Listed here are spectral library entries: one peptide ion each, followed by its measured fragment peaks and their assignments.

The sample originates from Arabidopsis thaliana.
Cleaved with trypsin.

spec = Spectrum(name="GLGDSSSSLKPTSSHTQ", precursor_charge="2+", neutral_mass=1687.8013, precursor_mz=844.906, masses=[143.117,147.075,171.111,175.117,203.067,228.134,230.112,231.096,239.112,248.123,253.720,269.125,286.142,311.101,321.902,323.143,331.197,343.160,367.169,385.179,390.192,402.199,403.267,430.189,470.331,472.206,481.200,499.211,511.227,559.244,604.253,611.273,615.332,645.290,660.299,673.835,683.337,693.383,707.346,721.346,723.396,724.417,733.394,739.335,750.841,757.343,762.868,771.867,786.364,804.372,817.879,826.903,835.894,867.431,885.435,932.464,998.520,1024.477,1085.540,1172.585,1265.602,1346.653,1441.691], heights=[12.6,1.4,8.4,2.1,1.9,2.6,2.2,1.8,3.0,14.2,2.1,2.0,2.5,2.1,2.0,3.2,4.0,9.0,11.6,17.2,2.8,2.8,2.4,4.5,2.4,3.2,3.0,2.7,3.2,4.5,4.1,5.7,3.0,2.6,3.2,10.0,3.3,3.0,7.9,19.1,6.8,1.4,9.1,26.0,5.7,100.0,3.5,22.6,9.3,5.2,9.0,7.3,65.1,7.0,34.6,14.0,9.1,6.3,14.3,19.9,3.0,3.4,8.4], ann=["a2","y1","b2","","internal DS","b3","y2-H2O","y2-NH3","internal HT","y2","","","","","","","","b4","y3-H2O","y3","","a5","","b5","","y4","","b6-H2O","","y5","b7","internal PTSSHT","","","y6","y13++","","","","b15++","","","","y7-H2O","y15-H2O++","y7","b16-H2O++","b16++","b9-H2O","b9","","","parent-H2O++","y8-H2O","y8","b10","y9","","y10","y11","","y13","b15"])
Probability: 0.99

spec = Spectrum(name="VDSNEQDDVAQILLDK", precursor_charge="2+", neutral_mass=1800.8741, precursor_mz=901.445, masses=[147.113,159.092,175.119,187.107,197.877,201.125,202.082,215.101,262.140,284.121,302.136,331.125,360.778,375.225,398.173,446.150,488.308,504.254,517.229,528.195,545.223,583.145,591.282,601.392,729.449,751.436,800.488,892.937,948.419,1002.409,1014.584,1019.468,1129.612,1205.550,1240.651,1257.673,1276.590], heights=[14.1,9.0,11.3,8.7,6.6,6.2,14.0,23.3,39.4,8.1,8.8,16.8,9.0,43.6,10.8,12.5,84.2,10.0,11.1,13.2,20.2,11.0,10.1,26.0,32.4,13.2,65.9,17.7,15.9,12.9,41.6,19.8,100.0,28.2,29.5,59.3,15.6], ann=["y1","","","a2","","","internal SN","b2","y2","b3-H2O","b3","internal SNE","","y3","","internal DSNE","y4","","a5","b5-NH3","b5","","","y5","y6","","y7","parent-NH3++","","b9","y9","","y10","","y11-NH3","y11",""])
Probability: 0.99

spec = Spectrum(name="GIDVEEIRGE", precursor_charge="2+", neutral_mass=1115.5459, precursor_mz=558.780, masses=[143.118,167.113,171.113,175.120,180.161,187.108,197.128,205.082,214.156,215.104,215.139,225.124,229.118,243.134,245.260,286.139,322.834,344.150,357.214,361.183,364.143,405.209,474.269,603.308,632.340,714.343,732.352,745.423,775.711,831.417,874.462,946.446], heights=[56.7,2.6,24.4,4.0,3.1,19.9,4.6,3.8,4.7,5.0,8.3,4.8,4.7,4.2,3.6,48.0,4.0,7.0,6.7,14.2,4.0,7.8,19.1,28.0,11.2,8.5,91.7,5.1,5.7,40.3,7.5,100.0], ann=["a2","","b2","","","internal DV-CO","","y2","","internal DV","internal EI-CO","internal EI-H2O","internal ID","internal EI","","b3","","","","y3","","","y4","y5","","y6-H2O","y6","","","y7","","y8"])
Probability: 0.99

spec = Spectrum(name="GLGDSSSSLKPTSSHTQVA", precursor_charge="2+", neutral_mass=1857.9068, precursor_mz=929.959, masses=[143.117,168.066,171.113,204.086,228.133,230.113,299.170,317.180,329.179,343.159,366.139,412.180,418.228,430.192,510.229,517.224,555.285,593.263,642.314,647.349,655.264,664.816,673.275,691.285,707.347,712.335,721.339,729.352,739.344,753.863,758.877,762.863,771.874,780.381,786.358,804.368,813.884,826.892,835.897,838.406,844.903,871.435,876.422,885.434,903.434,909.435,912.437,920.954,1038.534,1046.558,1055.541,1122.547,1130.566,1168.627,1255.654,1286.619,1304.630,1325.625,1342.700,1353.631,1429.724,1441.686,1516.748,1542.730], heights=[14.6,3.7,11.1,9.2,6.7,17.7,8.8,4.0,7.5,7.7,3.1,4.1,6.4,8.7,8.7,7.0,10.7,3.2,3.4,12.6,3.8,3.7,6.5,4.1,15.6,3.9,24.8,3.6,20.5,5.2,18.7,26.5,27.5,19.9,19.1,18.7,15.0,58.9,100.0,21.9,12.4,27.4,19.6,98.6,3.5,17.6,7.3,68.6,3.6,3.5,36.9,7.1,4.2,9.5,11.2,3.6,12.3,10.2,10.6,19.1,10.2,30.1,6.8,18.2], ann=["a2","","b2","","b3","internal TQ","y3-H2O","y3","internal TQV","b4","","b5-H2O","y4","b5","internal PTSSH","b6","y5","","y6","","","","b8-H2O","b8","","","b15++","y7","","","y15++","b16-H2O++","b16++","","b9-H2O","b9","","b17-H2O++","b17++","","y17++","","b18-H2O++","b18++","","y9-H2O","","parent-H2O++","","","y10","","b12","y11","y12","b14-H2O","b14","","y13","","y14","b15","y15","b16"])
Probability: 0.99